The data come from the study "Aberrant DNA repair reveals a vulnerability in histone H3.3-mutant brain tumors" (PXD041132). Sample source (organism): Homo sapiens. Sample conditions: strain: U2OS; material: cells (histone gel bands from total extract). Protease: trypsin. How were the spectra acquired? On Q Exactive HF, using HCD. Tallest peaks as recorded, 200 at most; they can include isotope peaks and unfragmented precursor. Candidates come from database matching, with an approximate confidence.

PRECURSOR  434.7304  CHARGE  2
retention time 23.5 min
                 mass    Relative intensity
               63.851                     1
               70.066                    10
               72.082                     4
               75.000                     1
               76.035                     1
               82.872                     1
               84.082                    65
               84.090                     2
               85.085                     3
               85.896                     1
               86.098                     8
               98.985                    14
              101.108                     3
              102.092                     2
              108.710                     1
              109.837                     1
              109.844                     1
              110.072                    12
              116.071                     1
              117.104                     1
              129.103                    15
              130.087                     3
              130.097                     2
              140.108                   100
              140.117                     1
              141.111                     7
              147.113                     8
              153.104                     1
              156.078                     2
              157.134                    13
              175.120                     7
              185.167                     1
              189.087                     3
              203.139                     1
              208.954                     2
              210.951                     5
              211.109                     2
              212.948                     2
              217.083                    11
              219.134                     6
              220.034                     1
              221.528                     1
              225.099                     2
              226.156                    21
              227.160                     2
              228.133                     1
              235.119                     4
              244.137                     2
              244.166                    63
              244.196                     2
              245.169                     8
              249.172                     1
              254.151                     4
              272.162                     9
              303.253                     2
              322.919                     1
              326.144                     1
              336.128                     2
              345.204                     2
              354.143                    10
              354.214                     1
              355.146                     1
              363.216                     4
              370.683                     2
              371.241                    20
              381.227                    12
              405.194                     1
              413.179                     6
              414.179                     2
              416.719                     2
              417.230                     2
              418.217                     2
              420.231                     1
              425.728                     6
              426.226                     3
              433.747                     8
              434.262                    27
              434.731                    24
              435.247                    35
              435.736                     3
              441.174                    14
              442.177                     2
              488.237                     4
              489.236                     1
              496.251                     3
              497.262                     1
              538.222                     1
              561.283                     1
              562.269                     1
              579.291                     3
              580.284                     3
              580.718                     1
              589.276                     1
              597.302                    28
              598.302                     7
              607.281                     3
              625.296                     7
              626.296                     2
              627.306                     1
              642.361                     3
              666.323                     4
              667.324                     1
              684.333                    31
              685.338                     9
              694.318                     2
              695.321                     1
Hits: {"K(+56.03)STDHPK": 0.85}
Mods: propionylation on K1
Chemical formula: C37H61N11O13
Theoretical neutral mass: 867.4450 Da
Bonds covered: 6 of 6
Protein match: Histone H1.0 (H1-0, P07305)
Position in protein: 21-27
Observed mass: 867.446 Da
Residues the ladder does not order: none
Fragment annotation: P immonium at 70.066, K-NH3 immonium at 84.082, K-NH3 immonium 13C at 85.085, K immonium at 101.108, H immonium at 110.072, y1-H2O at 129.103, y1-NH3 at 130.087, y1 at 147.113, a1 at 157.134, y2-H2O at 226.156, y2-H2O 13C at 227.160, y2 at 244.166, y2 13C at 245.169, b2-H2O at 254.151, b2 at 272.162, int TDH-H2O at 336.128, int TDH at 354.143, int TDH 13C at 355.146, y3-H2O at 363.216, y3 at 381.227, precursor-H2O^2+ at 425.728, precursor-H2O^2+ 13C at 426.226, precursor^2+ at 434.731, int STDH at 441.174, int STDH 13C at 442.177, b4 at 488.237, b4 13C at 489.236, y4 at 496.251, y5-H2O at 579.291, y5 at 597.302, y5 13C at 598.302, b5-H2O at 607.281, b5 at 625.296, b5 13C at 626.296, y6-H2O at 666.323, y6-H2O 13C at 667.324, y6 at 684.333, y6 13C at 685.338